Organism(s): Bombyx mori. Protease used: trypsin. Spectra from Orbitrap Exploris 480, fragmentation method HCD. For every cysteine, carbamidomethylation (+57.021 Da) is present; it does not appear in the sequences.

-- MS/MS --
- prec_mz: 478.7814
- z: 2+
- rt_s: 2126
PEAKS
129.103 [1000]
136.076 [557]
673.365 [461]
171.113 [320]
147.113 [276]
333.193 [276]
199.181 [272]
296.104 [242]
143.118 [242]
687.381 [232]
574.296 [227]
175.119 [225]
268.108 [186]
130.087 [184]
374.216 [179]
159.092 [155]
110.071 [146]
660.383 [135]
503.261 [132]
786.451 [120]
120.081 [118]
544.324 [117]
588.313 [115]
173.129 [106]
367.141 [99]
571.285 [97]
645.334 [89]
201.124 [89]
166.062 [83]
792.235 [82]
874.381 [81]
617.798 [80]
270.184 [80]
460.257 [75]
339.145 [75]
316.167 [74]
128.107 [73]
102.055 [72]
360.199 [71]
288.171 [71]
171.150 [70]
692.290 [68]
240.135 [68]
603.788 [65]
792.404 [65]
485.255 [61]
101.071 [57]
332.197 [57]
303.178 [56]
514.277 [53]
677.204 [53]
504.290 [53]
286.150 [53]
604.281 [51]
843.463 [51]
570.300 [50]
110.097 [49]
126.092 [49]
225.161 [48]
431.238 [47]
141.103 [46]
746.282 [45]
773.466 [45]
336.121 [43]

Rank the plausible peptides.
1. GLVVQQGGAK: 0.99

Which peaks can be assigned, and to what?
imm Q = 101.071, y1-18 = 129.103, y1-17 = 130.087, a2 = 143.118, y1 = 147.113, b2 = 171.113, y2-17 = 201.124, b3 = 270.184, y6-17(2+) = 286.150, y4 = 332.197, y5 = 460.257, y6-17 = 571.285, y6 = 588.313, y7 = 687.381, y8 = 786.451

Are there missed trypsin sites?
None present.

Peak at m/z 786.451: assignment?
m/z 786.451 is due to y8, that is, the last 8 residues (VVQQGGAK), charge 1+.

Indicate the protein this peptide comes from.
Protein unc-45 homolog B (A0A8R2AMH2), residues 662 to 671.

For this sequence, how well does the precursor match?
Referenced to the computed m/z of 478.7798, the error is +3.3 ppm.